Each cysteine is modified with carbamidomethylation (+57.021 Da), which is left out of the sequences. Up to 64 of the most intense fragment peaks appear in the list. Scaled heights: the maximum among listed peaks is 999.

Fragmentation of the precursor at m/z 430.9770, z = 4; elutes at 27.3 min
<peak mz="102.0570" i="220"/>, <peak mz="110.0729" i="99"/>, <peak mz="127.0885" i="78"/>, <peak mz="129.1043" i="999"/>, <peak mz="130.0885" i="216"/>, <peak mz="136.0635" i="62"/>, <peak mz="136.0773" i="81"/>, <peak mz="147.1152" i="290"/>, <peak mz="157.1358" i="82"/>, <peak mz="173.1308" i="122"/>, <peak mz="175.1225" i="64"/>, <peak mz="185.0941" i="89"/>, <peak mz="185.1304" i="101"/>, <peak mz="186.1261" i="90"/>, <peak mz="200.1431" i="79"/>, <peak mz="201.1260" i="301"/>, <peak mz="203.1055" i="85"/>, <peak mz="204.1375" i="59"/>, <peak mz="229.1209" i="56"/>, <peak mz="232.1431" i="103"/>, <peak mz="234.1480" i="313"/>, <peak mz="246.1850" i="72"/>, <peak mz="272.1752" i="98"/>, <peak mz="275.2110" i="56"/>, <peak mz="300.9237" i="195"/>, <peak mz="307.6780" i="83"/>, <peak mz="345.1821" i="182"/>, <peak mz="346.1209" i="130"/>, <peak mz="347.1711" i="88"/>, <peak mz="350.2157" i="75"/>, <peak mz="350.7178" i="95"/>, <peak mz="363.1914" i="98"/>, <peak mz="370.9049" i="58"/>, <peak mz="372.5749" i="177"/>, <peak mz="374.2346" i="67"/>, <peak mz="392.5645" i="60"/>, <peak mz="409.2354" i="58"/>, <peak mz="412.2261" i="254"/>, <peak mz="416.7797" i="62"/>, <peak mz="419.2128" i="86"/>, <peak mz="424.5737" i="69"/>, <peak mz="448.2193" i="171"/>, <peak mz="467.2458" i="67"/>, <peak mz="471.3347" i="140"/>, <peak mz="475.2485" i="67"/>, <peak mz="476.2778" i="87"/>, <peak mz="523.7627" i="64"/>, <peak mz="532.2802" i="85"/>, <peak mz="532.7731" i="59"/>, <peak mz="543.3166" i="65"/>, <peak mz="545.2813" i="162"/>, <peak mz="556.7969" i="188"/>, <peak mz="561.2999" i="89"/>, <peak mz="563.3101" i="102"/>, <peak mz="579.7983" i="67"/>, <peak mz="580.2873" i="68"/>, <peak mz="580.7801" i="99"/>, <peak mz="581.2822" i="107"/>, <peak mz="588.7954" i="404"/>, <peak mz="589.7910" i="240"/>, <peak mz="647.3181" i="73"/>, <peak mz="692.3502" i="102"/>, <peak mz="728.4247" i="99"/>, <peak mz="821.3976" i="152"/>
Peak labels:
| m/z | ion |
|---|---|
| 129.1043 | y1-18 |
| 234.1480 | y2 |
| 147.1152 | y1 |
| 412.2261 | b4-18 |
| 589.7910 | y10^2+ |
| 102.0570 | imm. E |
| 130.0885 | y1-17 |
| 345.1821 | y3-18 |
| 821.3976 | y7 |
| 581.2822 | y10-17^2+ |
| 692.3502 | y6 |
| 563.3101 | y5 |
| 580.7801 | y10-18^2+ |
| 363.1914 | y3 |
| 476.2778 | y4 |
| 532.2802 | y9^2+ |
| 200.1431 | b2 |
| 475.2485 | y8^2+ |
| 579.7983 | b10^2+ |
| 543.3166 | b5 |
| 523.7627 | y9-17^2+ |
Candidate: KAETLDNKEESLESK 99%
Formula: C71H121N19O30 | Precursor mass error: +15.2 ppm | Matched intensity: 46% | Cleavages seen: 11 of 14 | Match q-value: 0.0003 | Taxon: Brochothrix thermosphacta

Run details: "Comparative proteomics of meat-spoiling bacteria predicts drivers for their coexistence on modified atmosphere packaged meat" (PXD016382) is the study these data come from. The peptides result from digestion with trypsin. Spectra were acquired by HCD fragmentation; the instrument was Q Exactive HF-X.